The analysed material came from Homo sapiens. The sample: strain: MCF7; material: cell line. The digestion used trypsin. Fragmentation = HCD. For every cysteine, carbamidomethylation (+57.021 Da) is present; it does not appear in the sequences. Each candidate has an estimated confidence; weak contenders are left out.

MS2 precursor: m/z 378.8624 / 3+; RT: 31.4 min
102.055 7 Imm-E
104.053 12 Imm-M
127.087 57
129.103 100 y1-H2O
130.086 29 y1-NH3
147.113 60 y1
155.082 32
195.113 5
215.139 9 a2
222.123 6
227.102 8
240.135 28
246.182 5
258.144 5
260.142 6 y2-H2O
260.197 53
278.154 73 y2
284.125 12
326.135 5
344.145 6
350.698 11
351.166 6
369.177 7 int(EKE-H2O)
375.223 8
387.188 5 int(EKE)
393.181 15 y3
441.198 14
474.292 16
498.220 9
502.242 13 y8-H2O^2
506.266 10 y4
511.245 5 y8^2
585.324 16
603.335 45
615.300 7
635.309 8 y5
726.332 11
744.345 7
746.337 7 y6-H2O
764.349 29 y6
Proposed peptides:
1) IEKEELDMK (prob. 99%)
PTMs: none
Elemental formula: C48H83N11O18S
Protein match: NudC domain-containing protein 1 (NUDCD1, Q96RS6)
Taxon: Homo sapiens
Precursor neutral mass: 1133.565 Da
Residues whose order the peaks leave open: E2-K3